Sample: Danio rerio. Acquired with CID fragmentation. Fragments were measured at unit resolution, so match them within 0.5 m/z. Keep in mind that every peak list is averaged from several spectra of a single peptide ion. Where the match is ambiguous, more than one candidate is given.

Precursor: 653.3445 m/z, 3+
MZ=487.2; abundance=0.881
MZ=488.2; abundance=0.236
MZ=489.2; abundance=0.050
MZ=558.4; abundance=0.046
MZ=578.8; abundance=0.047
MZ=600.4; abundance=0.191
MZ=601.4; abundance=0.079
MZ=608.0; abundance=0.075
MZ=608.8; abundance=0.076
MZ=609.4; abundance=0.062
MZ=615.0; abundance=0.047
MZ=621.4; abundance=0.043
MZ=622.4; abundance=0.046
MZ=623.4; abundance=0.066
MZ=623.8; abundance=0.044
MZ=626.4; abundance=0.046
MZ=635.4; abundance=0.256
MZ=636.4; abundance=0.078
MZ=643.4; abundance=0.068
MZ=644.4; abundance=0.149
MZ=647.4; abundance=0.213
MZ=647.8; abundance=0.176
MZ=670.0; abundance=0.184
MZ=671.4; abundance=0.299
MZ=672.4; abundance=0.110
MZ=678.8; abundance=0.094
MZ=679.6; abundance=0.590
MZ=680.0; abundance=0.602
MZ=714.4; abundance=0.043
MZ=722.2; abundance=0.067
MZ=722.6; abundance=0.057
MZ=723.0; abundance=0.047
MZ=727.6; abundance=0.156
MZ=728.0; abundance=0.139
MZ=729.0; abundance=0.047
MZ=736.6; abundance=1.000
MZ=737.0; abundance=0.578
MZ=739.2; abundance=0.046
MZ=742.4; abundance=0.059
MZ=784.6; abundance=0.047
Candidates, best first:
#1 ATNSEKEIELTAALPSQR	fairly confident
Chemical formula: C82H140N24O31
Monoisotopic mass: 1957.0116 Da
Share of listed intensity explained: 58%
Backbone bonds with an ion: 3 of 17
Residues whose order the peaks leave open: A1-A12, P15-R18
Assigned peaks:
487.2: y4
488.2: y4 iso1
600.4: y5
601.4: y5 iso1
635.4: b12-H2O²⁺
644.4: b12²⁺
647.4: prec-H2O³⁺
671.4: y6
672.4: y6 iso1
680.0: b13²⁺
727.6: b14-H2O²⁺
736.6: b14²⁺